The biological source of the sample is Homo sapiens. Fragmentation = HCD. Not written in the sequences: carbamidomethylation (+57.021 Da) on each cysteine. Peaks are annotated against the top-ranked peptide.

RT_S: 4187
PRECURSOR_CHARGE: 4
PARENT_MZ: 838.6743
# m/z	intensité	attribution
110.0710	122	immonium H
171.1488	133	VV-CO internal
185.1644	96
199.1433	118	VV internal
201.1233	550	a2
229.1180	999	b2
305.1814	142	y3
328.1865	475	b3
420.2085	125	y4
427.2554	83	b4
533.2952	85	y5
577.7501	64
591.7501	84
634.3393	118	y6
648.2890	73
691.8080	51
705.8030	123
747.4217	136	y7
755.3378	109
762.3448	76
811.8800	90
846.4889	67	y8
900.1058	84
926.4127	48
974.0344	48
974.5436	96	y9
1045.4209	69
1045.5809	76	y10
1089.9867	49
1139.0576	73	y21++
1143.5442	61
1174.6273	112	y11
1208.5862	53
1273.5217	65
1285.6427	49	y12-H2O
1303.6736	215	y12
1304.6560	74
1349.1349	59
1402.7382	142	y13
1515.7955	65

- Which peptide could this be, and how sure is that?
  VEVVIDPDAHHAESEAHLVEEAQVITLDGTK
Conf.: high

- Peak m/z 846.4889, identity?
  What appears at m/z 846.4889 is y8, namely the last 8 residues (VITLDGTK), charge 1+.

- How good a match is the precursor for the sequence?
  Error in ppm: +1.5 (calculated m/z 838.6730).

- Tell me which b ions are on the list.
  b2, b3 and b4.